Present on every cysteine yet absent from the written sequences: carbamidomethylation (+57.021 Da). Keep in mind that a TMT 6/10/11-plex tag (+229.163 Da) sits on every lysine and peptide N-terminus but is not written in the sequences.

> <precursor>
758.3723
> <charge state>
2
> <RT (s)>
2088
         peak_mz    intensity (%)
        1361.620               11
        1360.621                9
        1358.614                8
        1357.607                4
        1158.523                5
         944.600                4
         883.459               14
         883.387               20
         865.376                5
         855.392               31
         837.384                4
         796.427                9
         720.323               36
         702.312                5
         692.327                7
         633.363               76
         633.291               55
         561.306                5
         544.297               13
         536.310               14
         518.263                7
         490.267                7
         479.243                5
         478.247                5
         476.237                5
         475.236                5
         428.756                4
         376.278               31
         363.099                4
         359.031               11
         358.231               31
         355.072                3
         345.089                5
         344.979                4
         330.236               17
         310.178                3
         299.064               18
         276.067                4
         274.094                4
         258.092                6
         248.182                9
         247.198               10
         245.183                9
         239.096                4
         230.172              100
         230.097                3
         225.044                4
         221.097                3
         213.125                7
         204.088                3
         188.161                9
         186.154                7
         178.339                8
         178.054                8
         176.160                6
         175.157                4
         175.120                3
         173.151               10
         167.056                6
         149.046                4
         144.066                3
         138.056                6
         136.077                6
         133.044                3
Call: QCDSYPCK (prob. 99%)
Calculated monoisotopic mass: 1514.7263 Da
Precursor error: +2.5 ppm
Bonds covered: 7 of 7
Measured neutral mass: 1514.730 Da
Residues whose order the peaks leave open: none
Fragment assignments: Imm-C(cam) 133.044, Imm-Y 136.077, int(PC-CO) 230.097, tag ion 230.172, int(PC) 258.092, int(CD) 276.067, a1 330.236, int(CDS-H2O) 345.089, b1 358.231, int(CDS) 363.099, y1 376.278, a2 490.267, b2 518.263, y2 536.310, b3 633.291, y3 633.363, a4 692.327, b4-H2O 702.312, b4 720.323, y4 796.427, a5 855.392, b5-H2O 865.376, b5 883.387, y5 883.459, y7 1158.523

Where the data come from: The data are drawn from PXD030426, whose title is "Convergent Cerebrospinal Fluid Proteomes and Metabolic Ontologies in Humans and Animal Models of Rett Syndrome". Organisms in this study: Homo sapiens and Rattus norvegicus. Digest: trypsin. Data were collected with HCD fragmentation on Orbitrap Fusion Lumos.